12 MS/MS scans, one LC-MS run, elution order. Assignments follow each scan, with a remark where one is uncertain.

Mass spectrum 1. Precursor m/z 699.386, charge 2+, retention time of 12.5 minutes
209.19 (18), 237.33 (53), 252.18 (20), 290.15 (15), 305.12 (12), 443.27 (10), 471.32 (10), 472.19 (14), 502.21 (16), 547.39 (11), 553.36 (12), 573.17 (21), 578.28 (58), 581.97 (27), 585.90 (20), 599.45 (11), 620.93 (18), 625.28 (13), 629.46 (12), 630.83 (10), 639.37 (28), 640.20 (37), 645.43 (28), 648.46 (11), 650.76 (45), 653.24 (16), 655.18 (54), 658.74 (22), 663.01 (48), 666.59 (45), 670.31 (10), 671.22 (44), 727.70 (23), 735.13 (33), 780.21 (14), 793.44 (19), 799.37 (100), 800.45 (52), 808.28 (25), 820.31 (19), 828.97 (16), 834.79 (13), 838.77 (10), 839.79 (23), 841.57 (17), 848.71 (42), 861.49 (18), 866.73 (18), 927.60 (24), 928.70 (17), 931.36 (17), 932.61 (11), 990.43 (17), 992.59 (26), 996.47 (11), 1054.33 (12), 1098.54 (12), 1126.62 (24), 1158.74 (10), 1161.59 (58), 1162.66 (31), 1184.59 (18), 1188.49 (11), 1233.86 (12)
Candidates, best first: {"HVSFKPTVAQQR": "favoured"}
Peak labels: 502.21 -> y4 | 799.37 -> y7 | 927.60 -> y8 | 1161.59 -> y10 | 630.83 -> y11++ | 237.33 -> b2 | 471.32 -> b4 | 599.45 -> b5 | 209.19 -> a2 | 443.27 -> a4 | 800.45 -> y7 isotope | 928.70 -> y8 isotope | 1162.66 -> y10 isotope

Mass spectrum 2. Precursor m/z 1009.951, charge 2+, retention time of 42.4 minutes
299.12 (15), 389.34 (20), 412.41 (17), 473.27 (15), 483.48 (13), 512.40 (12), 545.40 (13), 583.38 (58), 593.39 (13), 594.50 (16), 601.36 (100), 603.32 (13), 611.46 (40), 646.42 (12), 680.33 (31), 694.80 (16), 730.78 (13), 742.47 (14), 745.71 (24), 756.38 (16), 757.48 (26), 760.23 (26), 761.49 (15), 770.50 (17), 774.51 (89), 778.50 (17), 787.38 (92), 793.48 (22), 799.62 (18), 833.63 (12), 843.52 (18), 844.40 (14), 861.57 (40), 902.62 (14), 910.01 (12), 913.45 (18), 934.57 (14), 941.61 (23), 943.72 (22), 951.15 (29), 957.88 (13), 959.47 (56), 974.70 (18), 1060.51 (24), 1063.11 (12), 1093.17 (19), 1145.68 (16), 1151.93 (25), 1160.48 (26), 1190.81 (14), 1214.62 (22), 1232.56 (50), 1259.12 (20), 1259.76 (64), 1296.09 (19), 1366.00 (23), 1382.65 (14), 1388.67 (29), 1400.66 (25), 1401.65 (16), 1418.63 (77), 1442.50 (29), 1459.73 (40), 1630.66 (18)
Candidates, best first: {"SLTEEAENWGDGEPN(+0.98)NKK": "probable", "SLTEEAENWGDGEPNN(+0.98)KK": "outside chance"}
Monoisotopic mass: 2017.8865 Da
Peak labels (top candidate): 389.34 -> y3 | 601.36 -> y5 | 787.38 -> y7 | 959.47 -> y9 | 1145.68 -> y10 | 1259.76 -> y11 | 1388.67 -> y12 | 694.80 -> y12++ | 1459.73 -> y13 | 910.01 -> y16++ | 760.23 -> b7 | 1060.51 -> b9 | 1232.56 -> b11 | 1418.63 -> b13 | 1630.66 -> b15 | 583.38 -> y5-H2O | 770.50 -> y7-NH3 | 1214.62 -> b11-H2O | 1400.66 -> b13-H2O | 603.32 -> a6 | 1401.65 -> b13-H2O isotope

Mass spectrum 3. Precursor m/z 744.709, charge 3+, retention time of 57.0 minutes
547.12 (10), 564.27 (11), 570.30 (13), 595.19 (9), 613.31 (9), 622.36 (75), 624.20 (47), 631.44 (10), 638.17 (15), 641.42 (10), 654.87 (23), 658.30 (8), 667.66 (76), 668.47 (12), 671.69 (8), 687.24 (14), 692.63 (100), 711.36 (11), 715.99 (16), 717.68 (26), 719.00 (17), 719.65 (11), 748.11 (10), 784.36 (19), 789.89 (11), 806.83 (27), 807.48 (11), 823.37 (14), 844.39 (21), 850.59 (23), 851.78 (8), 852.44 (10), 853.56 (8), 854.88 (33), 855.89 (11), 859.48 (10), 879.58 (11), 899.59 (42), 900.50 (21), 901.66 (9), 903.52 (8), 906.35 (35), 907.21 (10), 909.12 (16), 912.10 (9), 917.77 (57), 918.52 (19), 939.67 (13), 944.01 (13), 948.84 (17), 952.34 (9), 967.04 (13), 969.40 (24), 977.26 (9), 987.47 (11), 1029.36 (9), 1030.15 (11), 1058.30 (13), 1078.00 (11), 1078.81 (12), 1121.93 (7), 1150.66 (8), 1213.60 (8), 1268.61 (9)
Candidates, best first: {"(+27.99)-ELKEQQDSPGNKDFLQSLK": "favoured"}
Peak labels: 850.59 -> y7 | 547.12 -> y9++ | 624.20 -> y11++ | 667.66 -> y12++ | 917.77 -> y16++ | 784.36 -> b6 | 899.59 -> b7 | 879.58 -> b15++ | 851.78 -> y7 isotope | 900.50 -> b7 isotope

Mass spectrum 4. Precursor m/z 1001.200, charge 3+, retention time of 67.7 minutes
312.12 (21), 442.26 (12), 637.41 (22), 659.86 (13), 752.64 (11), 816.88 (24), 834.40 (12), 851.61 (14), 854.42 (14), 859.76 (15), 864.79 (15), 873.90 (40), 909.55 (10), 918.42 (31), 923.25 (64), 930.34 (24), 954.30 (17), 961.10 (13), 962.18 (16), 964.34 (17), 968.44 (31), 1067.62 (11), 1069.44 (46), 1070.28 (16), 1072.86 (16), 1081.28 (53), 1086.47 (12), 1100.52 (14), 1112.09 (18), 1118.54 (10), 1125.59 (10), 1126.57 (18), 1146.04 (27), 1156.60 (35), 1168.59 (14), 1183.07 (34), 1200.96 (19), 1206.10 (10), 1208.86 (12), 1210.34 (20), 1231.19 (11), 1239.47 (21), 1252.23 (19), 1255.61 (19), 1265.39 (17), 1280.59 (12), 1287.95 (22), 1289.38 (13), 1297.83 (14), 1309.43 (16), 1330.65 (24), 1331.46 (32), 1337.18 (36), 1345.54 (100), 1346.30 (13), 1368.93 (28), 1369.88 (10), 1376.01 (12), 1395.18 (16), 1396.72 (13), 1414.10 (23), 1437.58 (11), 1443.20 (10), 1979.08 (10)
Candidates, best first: {"VLQIEKEGAIHREELVYELNPLDHR isolated at M+1": "uncertain", "VLQIEKEGAIHR(+0.98)EELVYELNPLDHR": "outside chance", "VLQIEKEGAIHREELVYELN(+0.98)PLDHR": "outside chance"}
Peak labels (top candidate): 312.12 -> y2 | 637.41 -> y5 | 1156.60 -> y9 | 1255.61 -> y10 | 1368.93 -> y11 | 1081.28 -> y18++ | 1146.04 -> y19++ | 1330.65 -> y22++ | 1395.18 -> y23++ | 930.34 -> y23+++ | 968.44 -> b9 | 752.64 -> b13++ | 816.88 -> b14++ | 873.90 -> b15++ | 923.25 -> b16++ | 1069.44 -> b18++ | 1125.59 -> b19++ | 1183.07 -> b20++ | 1231.19 -> b21++ | 1287.95 -> b22++ | 1345.54 -> b23++ | 1414.10 -> b24++ | 1369.88 -> y11 isotope

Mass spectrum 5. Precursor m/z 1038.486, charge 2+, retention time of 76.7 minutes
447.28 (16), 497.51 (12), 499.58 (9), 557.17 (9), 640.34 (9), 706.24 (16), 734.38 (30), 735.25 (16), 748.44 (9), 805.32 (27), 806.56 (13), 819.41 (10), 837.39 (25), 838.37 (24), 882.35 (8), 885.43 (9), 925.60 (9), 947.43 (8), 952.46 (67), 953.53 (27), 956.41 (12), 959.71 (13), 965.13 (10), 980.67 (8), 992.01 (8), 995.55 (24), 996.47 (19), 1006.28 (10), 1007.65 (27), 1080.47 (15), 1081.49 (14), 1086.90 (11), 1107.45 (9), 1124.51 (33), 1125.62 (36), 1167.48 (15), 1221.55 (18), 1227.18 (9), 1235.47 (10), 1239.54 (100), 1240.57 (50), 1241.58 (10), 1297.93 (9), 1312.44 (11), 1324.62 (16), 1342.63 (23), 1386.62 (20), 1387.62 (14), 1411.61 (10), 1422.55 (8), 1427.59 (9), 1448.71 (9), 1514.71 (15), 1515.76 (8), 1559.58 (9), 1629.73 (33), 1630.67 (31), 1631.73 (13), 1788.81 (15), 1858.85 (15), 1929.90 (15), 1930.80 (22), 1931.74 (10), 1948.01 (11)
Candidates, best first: {"(+27.99)-RLYGSEAFATDFQDSAAAK": "favoured", "RLYGS(+27.99)EAFATDFQDSAAAK": "outside chance"}
Peak labels (top candidate): 447.28 -> y5 | 837.39 -> y8 | 1124.51 -> y11 | 1342.63 -> y13 | 734.38 -> b6 | 805.32 -> b7 | 1239.54 -> b11 | 1386.62 -> b12 | 1514.71 -> b13 | 1629.73 -> b14 | 1858.85 -> b17 | 1929.90 -> b18 | 819.41 -> y8-H2O | 1324.62 -> y13-H2O | 1221.55 -> b11-H2O | 952.46 -> y9 or b8 | 1107.45 -> y11-NH3 or b10-NH3 | 735.25 -> b6 isotope | 1240.57 -> b11 isotope | 1387.62 -> b12 isotope | 1515.76 -> b13 isotope | 1630.67 -> b14 isotope

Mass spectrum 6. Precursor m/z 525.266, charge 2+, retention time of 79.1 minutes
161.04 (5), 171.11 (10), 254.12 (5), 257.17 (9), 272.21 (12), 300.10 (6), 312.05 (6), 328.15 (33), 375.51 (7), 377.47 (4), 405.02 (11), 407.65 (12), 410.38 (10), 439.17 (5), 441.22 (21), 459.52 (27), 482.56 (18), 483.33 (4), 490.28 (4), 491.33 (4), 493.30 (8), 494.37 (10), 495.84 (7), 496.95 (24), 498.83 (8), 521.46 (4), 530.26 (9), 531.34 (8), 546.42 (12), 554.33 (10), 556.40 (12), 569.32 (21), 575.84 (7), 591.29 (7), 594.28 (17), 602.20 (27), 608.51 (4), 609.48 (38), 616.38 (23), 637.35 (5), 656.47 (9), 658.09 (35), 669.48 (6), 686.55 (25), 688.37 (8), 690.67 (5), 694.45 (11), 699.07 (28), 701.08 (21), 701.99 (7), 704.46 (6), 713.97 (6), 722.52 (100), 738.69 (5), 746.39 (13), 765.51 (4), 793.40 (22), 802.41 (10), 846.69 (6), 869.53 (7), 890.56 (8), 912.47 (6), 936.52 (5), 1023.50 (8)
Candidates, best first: {"(+27.99)-NNALDFVTK": "probable"}
Monoisotopic mass: 1048.5189 Da
Peak labels: 494.37 -> y4 | 609.48 -> y5 | 722.52 -> y6 | 793.40 -> y7 | 257.17 -> b2 | 328.15 -> b3 | 441.22 -> b4 | 556.40 -> b5 | 802.41 -> b7 | 591.29 -> y5-H2O | 704.46 -> y6-H2O | 890.56 -> y8-NH3 | 300.10 -> a3

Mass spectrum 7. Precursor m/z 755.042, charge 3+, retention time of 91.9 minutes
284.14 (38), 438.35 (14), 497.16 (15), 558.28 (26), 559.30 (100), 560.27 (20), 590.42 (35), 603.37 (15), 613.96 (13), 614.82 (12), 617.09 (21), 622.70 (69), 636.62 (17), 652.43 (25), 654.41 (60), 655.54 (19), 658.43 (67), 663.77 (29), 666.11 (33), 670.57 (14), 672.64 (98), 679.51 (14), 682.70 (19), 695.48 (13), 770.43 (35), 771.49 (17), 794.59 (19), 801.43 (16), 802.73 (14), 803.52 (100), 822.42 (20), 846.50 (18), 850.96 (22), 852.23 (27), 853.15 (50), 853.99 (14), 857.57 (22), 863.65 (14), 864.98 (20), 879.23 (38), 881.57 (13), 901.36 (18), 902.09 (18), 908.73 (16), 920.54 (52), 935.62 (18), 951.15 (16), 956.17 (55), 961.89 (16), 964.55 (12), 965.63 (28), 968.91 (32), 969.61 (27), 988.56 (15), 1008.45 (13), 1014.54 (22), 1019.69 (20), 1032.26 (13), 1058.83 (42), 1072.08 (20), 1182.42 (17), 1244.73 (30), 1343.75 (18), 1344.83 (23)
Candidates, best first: {"(+27.99)-KLGQSLDC(+57.02)NAEVYVVPWEK": "favoured", "KLGQS(+27.99)LDC(+57.02)NAEVYVVPWEK": "outside chance"}
Peak labels (top candidate): 559.30 -> y4 | 658.43 -> y5 | 920.54 -> y7 | 1019.69 -> y8 | 968.91 -> y16++ | 770.43 -> b7 | 558.28 -> b10++ | 1244.73 -> b11 | 622.70 -> b11++ | 1343.75 -> b12 | 672.64 -> b12++ | 803.52 -> b14++ | 853.15 -> b15++ | 901.36 -> b16++ | 1058.83 -> b18++ | 988.56 -> y17-H2O++ | 438.35 -> b4-NH3 | 613.96 -> b11-H2O++ | 794.59 -> b14-H2O++ | 560.27 -> y4 isotope | 771.49 -> b7 isotope

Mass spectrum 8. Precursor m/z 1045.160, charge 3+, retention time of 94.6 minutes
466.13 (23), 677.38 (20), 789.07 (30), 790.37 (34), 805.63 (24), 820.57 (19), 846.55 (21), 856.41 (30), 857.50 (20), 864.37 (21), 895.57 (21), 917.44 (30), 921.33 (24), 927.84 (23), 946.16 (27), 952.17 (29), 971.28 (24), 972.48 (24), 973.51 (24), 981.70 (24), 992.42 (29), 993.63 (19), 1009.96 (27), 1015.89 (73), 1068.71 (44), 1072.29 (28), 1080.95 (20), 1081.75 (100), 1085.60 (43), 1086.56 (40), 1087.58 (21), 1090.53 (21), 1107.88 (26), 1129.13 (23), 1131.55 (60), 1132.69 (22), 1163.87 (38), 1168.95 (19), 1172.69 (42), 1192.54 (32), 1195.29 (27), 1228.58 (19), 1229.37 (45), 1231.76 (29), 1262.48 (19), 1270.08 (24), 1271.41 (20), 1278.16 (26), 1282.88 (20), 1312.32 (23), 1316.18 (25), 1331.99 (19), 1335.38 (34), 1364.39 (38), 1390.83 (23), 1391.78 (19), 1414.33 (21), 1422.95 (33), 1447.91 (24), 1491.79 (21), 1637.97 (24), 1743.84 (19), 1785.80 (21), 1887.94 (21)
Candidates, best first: {"LQETSNWLLSQQQADGSFQDPC(+57.02)PVLDR isolated at M+1": "uncertain", "LQETSNWLLSQQQ(+0.98)ADGSFQDPC(+57.02)PVLDR": "outside chance"}
Peak labels (top candidate): 856.41 -> y7 | 971.28 -> y8 | 1390.83 -> y12 | 789.07 -> y14++ | 1080.95 -> y19++ | 972.48 -> b8 | 1085.60 -> b9 | 1172.69 -> b10 | 1081.75 -> b19++ | 1316.18 -> b23++ | 1228.58 -> y10-H2O | 805.63 -> b14-H2O++ | 857.50 -> y7 isotope | 1391.78 -> y12 isotope

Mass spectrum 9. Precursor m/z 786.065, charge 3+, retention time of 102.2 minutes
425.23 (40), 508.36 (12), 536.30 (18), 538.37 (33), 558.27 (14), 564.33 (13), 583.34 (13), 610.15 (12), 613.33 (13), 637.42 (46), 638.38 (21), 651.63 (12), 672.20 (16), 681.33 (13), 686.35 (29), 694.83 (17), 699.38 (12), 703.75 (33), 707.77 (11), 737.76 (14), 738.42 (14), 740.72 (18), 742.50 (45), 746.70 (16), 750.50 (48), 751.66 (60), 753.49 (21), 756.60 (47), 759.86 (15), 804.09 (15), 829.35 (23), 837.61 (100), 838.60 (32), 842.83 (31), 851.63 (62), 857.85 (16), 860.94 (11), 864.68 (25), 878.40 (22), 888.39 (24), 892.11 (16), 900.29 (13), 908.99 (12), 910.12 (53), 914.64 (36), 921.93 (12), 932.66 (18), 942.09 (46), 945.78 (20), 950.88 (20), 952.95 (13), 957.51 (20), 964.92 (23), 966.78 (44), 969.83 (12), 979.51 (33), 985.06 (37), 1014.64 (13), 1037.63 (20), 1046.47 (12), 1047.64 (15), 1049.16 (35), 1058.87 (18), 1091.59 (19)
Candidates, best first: {"(+27.99)-EFSHLGKEDFTSLSLVLYSR": "uncertain", "EFS(+27.99)HLGKEDFTSLSLVLYSR": "outside chance"}
Peak labels (top candidate): 425.23 -> y3 | 538.37 -> y4 | 637.42 -> y5 | 750.50 -> y6 | 837.61 -> y7 | 1037.63 -> y9 | 914.64 -> y16++ | 699.38 -> b6 | 703.75 -> b12++ | 804.09 -> b14++ | 910.12 -> b16++ | 966.78 -> b17++ | 681.33 -> b6-H2O | 851.63 -> b15-H2O++ | 536.30 -> b9++ or b14+++ | 610.15 -> b10++ or y16+++ | 638.38 -> y5 isotope | 838.60 -> y7 isotope

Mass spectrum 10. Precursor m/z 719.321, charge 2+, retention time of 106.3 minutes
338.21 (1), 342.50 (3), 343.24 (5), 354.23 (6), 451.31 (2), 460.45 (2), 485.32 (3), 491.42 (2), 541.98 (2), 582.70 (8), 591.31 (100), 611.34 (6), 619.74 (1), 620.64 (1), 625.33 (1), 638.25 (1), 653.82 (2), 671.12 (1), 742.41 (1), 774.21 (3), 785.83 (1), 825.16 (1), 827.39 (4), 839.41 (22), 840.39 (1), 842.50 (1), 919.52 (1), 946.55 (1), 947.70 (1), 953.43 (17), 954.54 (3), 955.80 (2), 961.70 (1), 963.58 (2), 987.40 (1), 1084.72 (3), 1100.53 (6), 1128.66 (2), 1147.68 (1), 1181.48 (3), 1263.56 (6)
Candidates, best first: {"(+27.99)-DIPMNPMC(+57.02)IYR": "probable"}
Monoisotopic mass: 1436.6251 Da
Peak labels: 338.21 -> y2 | 451.31 -> y3 | 611.34 -> y4 | 839.41 -> y6 | 953.43 -> y7 | 1181.48 -> y9 | 591.31 -> y9++ | 354.23 -> b3 | 485.32 -> b4 | 827.39 -> b7 | 987.40 -> b8 | 1100.53 -> b9 | 1263.56 -> b10 | 582.70 -> y9-NH3++ or y9-H2O++ | 840.39 -> y6 isotope | 954.54 -> y7 isotope

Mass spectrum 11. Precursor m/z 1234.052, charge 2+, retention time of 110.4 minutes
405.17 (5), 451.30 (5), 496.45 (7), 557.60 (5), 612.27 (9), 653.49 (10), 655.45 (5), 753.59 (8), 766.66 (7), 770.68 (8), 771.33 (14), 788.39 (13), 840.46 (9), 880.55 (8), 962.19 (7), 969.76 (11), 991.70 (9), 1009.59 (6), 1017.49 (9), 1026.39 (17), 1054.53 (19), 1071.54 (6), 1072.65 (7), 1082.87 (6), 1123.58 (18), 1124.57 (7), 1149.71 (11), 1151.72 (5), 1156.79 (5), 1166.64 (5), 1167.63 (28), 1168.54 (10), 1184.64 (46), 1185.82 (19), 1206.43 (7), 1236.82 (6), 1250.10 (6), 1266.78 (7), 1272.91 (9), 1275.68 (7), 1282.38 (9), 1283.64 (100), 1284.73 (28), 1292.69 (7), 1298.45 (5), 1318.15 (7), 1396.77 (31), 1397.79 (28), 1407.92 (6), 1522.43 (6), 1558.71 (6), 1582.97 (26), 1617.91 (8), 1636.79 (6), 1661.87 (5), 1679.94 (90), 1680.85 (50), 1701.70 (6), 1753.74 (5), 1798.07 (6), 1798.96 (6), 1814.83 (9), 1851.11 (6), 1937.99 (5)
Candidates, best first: {"D(-18.01)GFDISGNPWIC(+57.02)DQNLSDLYR": "favoured", "DGFD(-18.01)ISGNPWIC(+57.02)DQNLSDLYR": "outside chance"}
Peak labels (top candidate): 451.30 -> y3 | 653.49 -> y5 | 766.66 -> y6 | 880.55 -> y7 | 1123.58 -> y9 | 1283.64 -> y10 | 1396.77 -> y11 | 1582.97 -> y12 | 1679.94 -> y13 | 840.46 -> y13++ | 1937.99 -> y16 | 969.76 -> y16++ | 1026.39 -> y17++ | 788.39 -> b8 | 1071.54 -> b10 | 1184.64 -> b11 | 1701.70 -> b15 | 1814.83 -> b16 | 1266.78 -> y10-NH3 | 1661.87 -> y13-H2O | 771.33 -> b8-NH3 | 1054.53 -> b10-NH3 | 1166.64 -> b11-H2O | 1167.63 -> b11-NH3 | 1124.57 -> y9 isotope | 1168.54 -> b11-NH3 isotope | 1284.73 -> y10 isotope | 1397.79 -> y11 isotope | 1680.85 -> y13 isotope

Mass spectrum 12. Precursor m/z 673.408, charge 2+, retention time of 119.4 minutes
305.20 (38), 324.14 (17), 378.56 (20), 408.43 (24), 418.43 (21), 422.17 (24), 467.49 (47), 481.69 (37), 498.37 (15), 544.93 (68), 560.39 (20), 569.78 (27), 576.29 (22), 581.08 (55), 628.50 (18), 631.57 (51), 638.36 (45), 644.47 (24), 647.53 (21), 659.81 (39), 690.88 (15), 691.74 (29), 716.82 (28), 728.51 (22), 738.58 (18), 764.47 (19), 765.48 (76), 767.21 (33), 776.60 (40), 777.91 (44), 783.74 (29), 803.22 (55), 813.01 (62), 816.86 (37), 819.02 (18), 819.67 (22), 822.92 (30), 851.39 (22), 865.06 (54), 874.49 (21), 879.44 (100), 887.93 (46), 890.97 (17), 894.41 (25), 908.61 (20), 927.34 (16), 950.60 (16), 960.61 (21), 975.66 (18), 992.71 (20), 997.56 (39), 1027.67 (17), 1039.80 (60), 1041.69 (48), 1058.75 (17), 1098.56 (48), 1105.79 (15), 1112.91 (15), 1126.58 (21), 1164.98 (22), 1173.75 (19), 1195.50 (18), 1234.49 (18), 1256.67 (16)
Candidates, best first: {"(+27.99)-LVLLNAIYLSAK": "probable"}
Monoisotopic mass: 1344.8017 Da
Peak labels: 305.20 -> y3 | 418.43 -> y4 | 765.48 -> y7 | 879.44 -> y8 | 992.71 -> y9 | 1105.79 -> y10 | 467.49 -> b4 | 1041.69 -> b9 | 581.08 -> y5 or b5

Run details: Taxon: Homo sapiens. Sample details: material: blood plasma, immunodepleted of 14 abundant proteins. Enzyme: trypsin. Peptides were fragmented with CID and the spectra were recorded on LTQ Orbitrap Elite. Fragments were measured at unit resolution, so match them within 0.5 m/z.